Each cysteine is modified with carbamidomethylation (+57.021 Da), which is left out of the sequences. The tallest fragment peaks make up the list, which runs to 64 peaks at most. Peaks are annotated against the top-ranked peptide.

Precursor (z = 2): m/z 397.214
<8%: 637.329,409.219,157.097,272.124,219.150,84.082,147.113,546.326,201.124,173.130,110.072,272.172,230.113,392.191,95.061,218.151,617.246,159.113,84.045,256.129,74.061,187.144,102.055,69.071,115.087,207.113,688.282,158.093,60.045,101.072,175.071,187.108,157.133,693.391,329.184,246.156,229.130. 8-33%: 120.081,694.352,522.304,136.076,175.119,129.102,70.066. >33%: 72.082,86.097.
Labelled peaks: 175.119 y1; 246.156 y2; 409.219 y3; 522.304 y4; 637.329 y5; 694.352 y6; 157.097 b2; 272.124 b3; 158.093 y1-NH3; 229.130 y2-NH3; 392.191 y3-NH3; 129.102 a2; 72.082 immonium V; 86.097 immonium L/I; 136.076 immonium Y
Best hit: VGDIYAR
Match confidence: firm
Modifications: none | Monoisotopic mass: 792.4130 Da | Bonds covered: 6 of 6 | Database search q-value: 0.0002 | From protein: Metallophosphoesterase (MXAN_0267, Q1DFM5) | Observed mass: 792.413 Da | Order not fixed by the main ion series: none

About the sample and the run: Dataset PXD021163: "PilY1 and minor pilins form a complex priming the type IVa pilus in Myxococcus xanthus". Organism of origin: Myxococcus xanthus DK 1622. The sample: strain: DK1622 derivative. Digestion: trypsin. Tandem mass spectra were obtained on Q Exactive.